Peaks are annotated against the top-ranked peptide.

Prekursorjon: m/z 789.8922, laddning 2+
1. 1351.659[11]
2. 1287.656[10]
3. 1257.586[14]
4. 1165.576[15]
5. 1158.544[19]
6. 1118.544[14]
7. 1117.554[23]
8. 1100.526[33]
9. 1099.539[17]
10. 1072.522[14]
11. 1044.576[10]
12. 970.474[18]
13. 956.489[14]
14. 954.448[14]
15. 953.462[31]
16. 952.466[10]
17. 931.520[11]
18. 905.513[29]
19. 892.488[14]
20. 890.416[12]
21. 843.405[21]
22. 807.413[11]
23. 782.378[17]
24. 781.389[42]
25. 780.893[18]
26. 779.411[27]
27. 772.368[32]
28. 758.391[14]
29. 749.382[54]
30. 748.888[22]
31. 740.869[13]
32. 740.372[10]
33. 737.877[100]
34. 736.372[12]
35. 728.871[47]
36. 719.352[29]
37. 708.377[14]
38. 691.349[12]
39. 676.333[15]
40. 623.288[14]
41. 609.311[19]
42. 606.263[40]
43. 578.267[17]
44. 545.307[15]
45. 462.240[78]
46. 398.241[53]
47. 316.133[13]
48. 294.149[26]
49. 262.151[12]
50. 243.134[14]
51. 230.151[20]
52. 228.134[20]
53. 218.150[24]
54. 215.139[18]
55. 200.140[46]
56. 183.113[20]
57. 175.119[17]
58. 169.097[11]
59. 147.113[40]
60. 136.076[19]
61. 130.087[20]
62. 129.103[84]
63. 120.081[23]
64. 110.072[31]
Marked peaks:
| m/z | ion |
|---|---|
| 147.113 | y(1) +K |
| 294.149 | y(2) +M(+15.99) |
| 462.240 | y(4) +PA |
| 609.311 | y(5) +F |
| 772.368 | y(6) +Y |
| 843.405 | y(7) +A |
| 956.489 | y(8) +I |
| 1351.659 | y(12) |
| 676.333 | y(12)++ |
| 228.134 | b(2) +QV |
| 623.288 | b(6) |
| 736.372 | b(7) +I |
| 807.413 | b(8) +A |
| 970.474 | b(9) +Y |
| 1117.554 | b(10) +F |
| 129.103 | y(1)-H2O |
| 130.087 | y(1)-NH3 |
| 230.151 | y(2)-CH4SO |
| 398.241 | y(4)-CH4SO |
| 545.307 | y(5)-CH4SO |
| 892.488 | y(8)-CH4SO |
| 1287.656 | y(12)-CH4SO |
| 606.263 | b(6)-NH3 |
| 719.352 | b(7)-NH3 |
| 952.466 | b(9)-H2O |
| 953.462 | b(9)-NH3 |
| 1099.539 | b(10)-H2O |
| 1100.526 | b(10)-NH3 |
| 200.140 | a(2) |
| 708.377 | a(7) |
| 779.411 | a(8) |
| 780.893 | prec-H2O++ |
| 781.389 | prec-NH3++ |
| 169.097 | internal PA |
| 316.133 | internal PAM(+15.99) |
| 110.072 | immonium H |
| 120.081 | immonium F |
| 136.076 | immonium Y |
Top hit: QVSNGHIAYFPAM(+15.99)K (confidence 99%)
Formula: C71H107N19O20S
Theoretical neutral mass: 1577.7660 Da
Mass error: +2.4 ppm
Matched intensity: 63%
Source protein: Nck-associated protein 1 (NCKAP1, Q9Y2A7)
Species: Homo sapiens
Residues whose order the peaks leave open: Q1-V2, S3-H6, P11-A12

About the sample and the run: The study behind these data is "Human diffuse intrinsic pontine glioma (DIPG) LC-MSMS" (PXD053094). Origin (species): Homo sapiens. Conditions of this sample: material: anti-Flag immunoprecipitate from whole-cell lysate; extract: Flag affinity pull-down, SDS-PAGE gel bands. Proteolysis: trypsin. Tandem mass spectra were obtained on Q Exactive HF by means of HCD fragmentation.